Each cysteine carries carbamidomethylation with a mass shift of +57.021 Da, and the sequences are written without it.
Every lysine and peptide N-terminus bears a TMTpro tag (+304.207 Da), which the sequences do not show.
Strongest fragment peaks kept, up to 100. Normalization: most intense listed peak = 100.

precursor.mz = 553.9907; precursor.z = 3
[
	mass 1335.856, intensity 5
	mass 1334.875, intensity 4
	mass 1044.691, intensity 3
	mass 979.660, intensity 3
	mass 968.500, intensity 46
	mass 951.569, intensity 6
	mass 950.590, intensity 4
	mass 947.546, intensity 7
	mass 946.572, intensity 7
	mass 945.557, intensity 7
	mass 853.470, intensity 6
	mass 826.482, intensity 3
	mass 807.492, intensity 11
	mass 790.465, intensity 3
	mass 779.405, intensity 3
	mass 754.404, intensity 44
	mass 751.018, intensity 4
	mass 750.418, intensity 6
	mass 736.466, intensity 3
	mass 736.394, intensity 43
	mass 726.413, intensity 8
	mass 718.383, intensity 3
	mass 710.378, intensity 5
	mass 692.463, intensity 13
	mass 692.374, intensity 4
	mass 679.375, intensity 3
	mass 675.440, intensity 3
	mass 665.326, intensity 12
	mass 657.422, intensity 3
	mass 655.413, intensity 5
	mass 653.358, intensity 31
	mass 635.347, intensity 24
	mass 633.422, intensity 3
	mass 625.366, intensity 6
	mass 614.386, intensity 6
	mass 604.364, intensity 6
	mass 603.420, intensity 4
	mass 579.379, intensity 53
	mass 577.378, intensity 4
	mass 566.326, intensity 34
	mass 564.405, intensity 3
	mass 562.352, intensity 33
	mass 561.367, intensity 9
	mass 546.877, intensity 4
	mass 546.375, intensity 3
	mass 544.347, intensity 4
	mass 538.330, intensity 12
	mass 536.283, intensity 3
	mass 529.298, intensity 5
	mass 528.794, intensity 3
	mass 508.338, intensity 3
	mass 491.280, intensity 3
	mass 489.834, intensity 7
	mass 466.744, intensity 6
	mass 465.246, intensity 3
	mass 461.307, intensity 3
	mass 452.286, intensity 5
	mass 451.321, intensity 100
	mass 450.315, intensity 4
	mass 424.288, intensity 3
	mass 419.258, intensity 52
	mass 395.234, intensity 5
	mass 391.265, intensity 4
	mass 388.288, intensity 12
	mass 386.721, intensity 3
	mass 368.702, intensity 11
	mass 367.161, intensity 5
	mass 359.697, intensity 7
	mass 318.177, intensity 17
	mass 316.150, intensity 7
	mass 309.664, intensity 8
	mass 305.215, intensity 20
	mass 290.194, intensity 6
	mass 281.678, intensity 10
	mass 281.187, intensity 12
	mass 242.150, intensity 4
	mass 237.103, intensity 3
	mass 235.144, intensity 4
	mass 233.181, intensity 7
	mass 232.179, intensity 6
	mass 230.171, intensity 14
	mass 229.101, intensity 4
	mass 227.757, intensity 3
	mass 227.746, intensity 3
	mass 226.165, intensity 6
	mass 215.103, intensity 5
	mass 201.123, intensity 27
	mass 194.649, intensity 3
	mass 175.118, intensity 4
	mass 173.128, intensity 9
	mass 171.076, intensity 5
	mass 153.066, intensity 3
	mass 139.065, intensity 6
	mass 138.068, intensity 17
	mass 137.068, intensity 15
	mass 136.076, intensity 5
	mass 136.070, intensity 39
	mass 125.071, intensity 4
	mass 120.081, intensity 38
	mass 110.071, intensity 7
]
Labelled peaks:
Imm-F	120.08
TV-CO internal	173.13
TV internal	201.12
VD internal	215.10
y1++	226.17
IQ internal	242.15
y2-NH3++	281.68
y2++	290.19
tag ion	305.22
TVD internal	316.15
a1	391.27
b1	419.26
y1	451.32
a2	538.33
y2-H2O	561.37
y2-NH3	562.35
b2	566.33
y2	579.38
a3	625.37
b3-H2O	635.35
b3	653.36
y3-NH3	675.44
y3	692.46
a4	726.41
b4-H2O	736.39
b4	754.40
y4-NH3	790.47
y4	807.49
b5	853.47
b6	968.50
Candidate: NFSTVDIQK
Confidence: secure
Could also be: nothing close
Formula: C62[13C]14H124N14[15N]4O22
Calculated monoisotopic mass: 1658.9489 Da
Precursor mass error: +0.8 ppm
Explained intensity: 62%
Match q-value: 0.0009
From protein: DNA mismatch repair protein Msh2 (MSH2, P43246)
Residues: 538-546
Taxon: Homo sapiens
Order not shown by the fragments: none

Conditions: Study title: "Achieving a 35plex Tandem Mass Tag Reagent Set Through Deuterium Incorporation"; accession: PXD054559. The specimen is from Homo sapiens. Sample conditions: material: cells. The proteins had been digested by trypsin. Dissociation method: HCD.